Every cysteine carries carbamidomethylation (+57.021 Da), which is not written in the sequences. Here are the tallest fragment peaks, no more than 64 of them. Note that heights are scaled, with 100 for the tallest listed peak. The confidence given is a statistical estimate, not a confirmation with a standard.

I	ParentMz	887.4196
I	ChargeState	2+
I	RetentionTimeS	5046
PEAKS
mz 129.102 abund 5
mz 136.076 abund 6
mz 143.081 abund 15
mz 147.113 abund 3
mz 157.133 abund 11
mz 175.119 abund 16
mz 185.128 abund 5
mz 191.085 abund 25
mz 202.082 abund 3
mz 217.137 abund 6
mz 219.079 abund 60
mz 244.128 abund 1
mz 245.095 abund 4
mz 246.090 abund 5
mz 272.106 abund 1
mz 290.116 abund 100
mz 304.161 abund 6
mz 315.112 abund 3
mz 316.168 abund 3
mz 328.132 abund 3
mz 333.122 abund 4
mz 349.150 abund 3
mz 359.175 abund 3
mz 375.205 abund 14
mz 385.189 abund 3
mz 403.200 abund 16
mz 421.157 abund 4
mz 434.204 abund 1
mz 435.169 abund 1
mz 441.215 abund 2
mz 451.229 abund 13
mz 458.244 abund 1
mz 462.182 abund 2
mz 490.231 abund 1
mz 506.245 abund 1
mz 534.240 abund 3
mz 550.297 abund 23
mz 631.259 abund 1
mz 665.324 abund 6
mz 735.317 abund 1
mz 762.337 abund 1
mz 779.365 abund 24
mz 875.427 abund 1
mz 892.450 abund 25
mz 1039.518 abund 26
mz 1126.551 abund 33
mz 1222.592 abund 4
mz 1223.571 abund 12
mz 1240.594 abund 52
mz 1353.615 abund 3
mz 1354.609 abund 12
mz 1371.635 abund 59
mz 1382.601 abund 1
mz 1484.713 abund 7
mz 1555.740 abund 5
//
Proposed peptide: AMSIMNSFVNDLFER (confidence 99%)
Elemental formula: C77H120N20O24S2 | Theoretical neutral mass: 1772.8226 Da | Mass error: +1.2 ppm | Cleavages seen: 9 of 14 | Neutral mass: 1772.825 Da | Order not shown by the fragments: A1-S3, V9-L12
Interpreted peaks: 175.119 y1, 191.085 int. MS-CO, 202.082 int. NS, 219.079 int. MS, 246.090 int. MN, 272.106 b3-H2O, 290.116 b3, 304.161 y2, 315.112 int. MNS-H2O, 333.122 int. MNS, 349.150 int. NSF, 359.175 int. IMN, 375.205 a4, 385.189 b4-H2O, 403.200 b4, 434.204 y3-NH3, 451.229 y3, 490.231 int. NDLF, 506.245 a5, 534.240 b5, 631.259 b6-NH3, 735.317 b7, 875.427 y7-NH3, 892.450 y7, 1039.518 y8, 1126.551 y9, 1222.592 y10-H2O, 1223.571 y10-NH3, 1240.594 y10, 1353.615 y11-H2O, 1354.609 y11-NH3, 1371.635 y11, 1484.713 y12

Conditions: The peptides result from digestion with trypsin. The measurements were made on Q Exactive HF.